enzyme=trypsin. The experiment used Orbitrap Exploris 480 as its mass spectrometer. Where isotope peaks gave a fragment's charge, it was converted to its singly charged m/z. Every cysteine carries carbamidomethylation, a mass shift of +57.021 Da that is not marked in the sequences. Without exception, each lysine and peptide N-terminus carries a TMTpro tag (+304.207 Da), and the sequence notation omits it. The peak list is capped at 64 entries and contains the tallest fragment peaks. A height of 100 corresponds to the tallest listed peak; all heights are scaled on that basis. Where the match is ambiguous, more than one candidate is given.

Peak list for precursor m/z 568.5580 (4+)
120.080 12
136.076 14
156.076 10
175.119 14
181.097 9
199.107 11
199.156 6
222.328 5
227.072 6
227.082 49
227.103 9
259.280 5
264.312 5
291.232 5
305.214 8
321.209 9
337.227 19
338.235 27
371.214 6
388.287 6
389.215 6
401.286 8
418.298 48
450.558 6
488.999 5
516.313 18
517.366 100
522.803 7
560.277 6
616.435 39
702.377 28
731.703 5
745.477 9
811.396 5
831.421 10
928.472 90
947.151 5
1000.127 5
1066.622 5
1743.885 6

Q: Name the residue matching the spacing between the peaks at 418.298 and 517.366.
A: The difference is 99.068, which corresponds to valine (V), residue mass 99.068.

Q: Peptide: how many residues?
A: 19 residues in total.

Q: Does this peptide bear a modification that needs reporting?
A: No modification to report.

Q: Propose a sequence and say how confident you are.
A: IVVEGANGPTTPEADDILR
Estimated confidence: confident

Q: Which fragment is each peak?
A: 175.119 is y1, 181.097 is internal PT-H2O, 199.107 is internal PT, 227.103 is internal PE, 305.214 is tag ion, 401.286 is y3, 418.298 is b1, 516.313 is y4, 517.366 is b2, 616.435 is b3, 702.377 is y6, 745.477 is b4, 831.421 is y7, 928.472 is y8